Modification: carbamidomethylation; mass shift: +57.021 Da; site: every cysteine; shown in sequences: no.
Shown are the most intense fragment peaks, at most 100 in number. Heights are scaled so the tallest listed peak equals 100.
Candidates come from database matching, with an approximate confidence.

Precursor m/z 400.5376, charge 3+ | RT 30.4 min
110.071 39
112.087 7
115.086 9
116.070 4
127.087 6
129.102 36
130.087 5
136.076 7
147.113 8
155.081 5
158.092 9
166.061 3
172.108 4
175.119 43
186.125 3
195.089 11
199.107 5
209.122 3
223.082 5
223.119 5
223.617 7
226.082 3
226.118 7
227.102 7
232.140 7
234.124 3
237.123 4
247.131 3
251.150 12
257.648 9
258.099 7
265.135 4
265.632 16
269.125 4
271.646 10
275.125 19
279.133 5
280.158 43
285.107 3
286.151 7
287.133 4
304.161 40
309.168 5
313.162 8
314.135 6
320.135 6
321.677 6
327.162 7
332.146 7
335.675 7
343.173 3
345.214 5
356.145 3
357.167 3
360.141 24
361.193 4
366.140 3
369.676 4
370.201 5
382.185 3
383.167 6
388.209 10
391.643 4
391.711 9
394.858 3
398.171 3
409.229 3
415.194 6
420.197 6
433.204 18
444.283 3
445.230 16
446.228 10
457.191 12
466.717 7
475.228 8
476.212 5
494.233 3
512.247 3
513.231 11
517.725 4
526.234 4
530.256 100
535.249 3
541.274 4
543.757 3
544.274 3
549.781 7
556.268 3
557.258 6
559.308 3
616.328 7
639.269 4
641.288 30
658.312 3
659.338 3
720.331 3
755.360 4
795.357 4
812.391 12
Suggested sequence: LHHGPQPEER
Confidence: firm
Cleavages seen: 9 of 9
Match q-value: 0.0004
Precursor neutral mass: 1198.591 Da
Specificity: one end was not made by the enzyme
Peak identities: 110.07 -> Imm-H; 112.09 -> Imm-R-17; 127.09 -> internal GP-28; 155.08 -> internal GP; 158.09 -> y1-17; 175.12 -> y1; 195.09 -> internal HG; 199.11 -> internal PE-28; 223.12 -> b4^2; 226.12 -> internal PQ; 227.10 -> internal PE; 247.13 -> internal HH-28; 251.15 -> b2; 265.63 -> y4^2; 271.65 -> b5^2; 275.13 -> internal HH; 286.15 -> y2-18; 287.13 -> y2-17; 304.16 -> y2; 327.16 -> b6-17^2; 332.15 -> internal HHG; 335.68 -> b6^2; 356.15 -> internal PEE; 369.68 -> y6-17^2; 370.20 -> b3-18; 388.21 -> b3; 394.86 -> precursor-17^3; 415.19 -> y3-18; 420.20 -> internal HGPQ; 433.20 -> y3; 445.23 -> b4; 466.72 -> y8-17^2; 475.23 -> y8^2; 512.25 -> y4-18; 513.23 -> y4-17; 530.26 -> y4; 535.25 -> y9-17^2; 543.76 -> y9^2; 641.29 -> y5-17; 658.31 -> y5; 795.36 -> y7-17; 812.39 -> y7

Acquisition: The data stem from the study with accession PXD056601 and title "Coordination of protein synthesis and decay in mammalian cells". Organism of origin: Mus musculus. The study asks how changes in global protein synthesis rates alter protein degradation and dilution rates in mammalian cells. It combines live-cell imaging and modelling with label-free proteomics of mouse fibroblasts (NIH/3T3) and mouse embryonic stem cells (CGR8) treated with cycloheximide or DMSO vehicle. Digested with trypsin. Fragmentation was carried out by HCD, with Orbitrap Exploris 480 as the instrument.